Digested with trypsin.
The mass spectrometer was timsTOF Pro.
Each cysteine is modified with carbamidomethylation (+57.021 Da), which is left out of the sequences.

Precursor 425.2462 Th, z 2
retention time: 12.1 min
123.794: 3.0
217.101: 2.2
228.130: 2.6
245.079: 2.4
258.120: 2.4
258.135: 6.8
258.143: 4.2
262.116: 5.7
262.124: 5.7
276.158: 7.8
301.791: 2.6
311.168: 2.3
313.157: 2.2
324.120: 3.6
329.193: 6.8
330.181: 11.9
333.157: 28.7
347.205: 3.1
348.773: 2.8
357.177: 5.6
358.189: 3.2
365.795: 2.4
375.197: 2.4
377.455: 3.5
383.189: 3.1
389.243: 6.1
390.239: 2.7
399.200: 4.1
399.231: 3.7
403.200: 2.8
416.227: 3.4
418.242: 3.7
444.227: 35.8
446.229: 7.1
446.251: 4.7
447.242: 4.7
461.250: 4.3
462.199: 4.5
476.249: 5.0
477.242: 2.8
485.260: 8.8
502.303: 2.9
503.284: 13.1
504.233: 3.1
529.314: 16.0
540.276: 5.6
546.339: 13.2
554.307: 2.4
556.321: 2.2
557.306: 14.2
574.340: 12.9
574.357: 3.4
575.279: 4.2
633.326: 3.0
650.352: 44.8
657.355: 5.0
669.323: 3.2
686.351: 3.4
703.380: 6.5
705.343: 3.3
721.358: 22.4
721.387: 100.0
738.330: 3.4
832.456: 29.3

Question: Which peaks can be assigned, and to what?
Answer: y2-18 (258.14) | y2 (276.16) | b3-18 (329.19) | b3-17 (330.18) | b3 (347.21) | internal NLE (357.18) | y3 (389.24) | b4-17 (444.23) | b4 (461.25) | y4 (503.28) | a5 (546.34) | b5-18 (556.32) | b5-17 (557.31) | b5 (574.34) | b6-17 (686.35) | b6 (703.38)

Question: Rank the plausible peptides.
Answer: FKANLEK (0.90)

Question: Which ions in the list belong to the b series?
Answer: b3, b4, b5 and b6.

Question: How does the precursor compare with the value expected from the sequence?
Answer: Referenced to the computed m/z of 425.2451, the error is +2.6 ppm.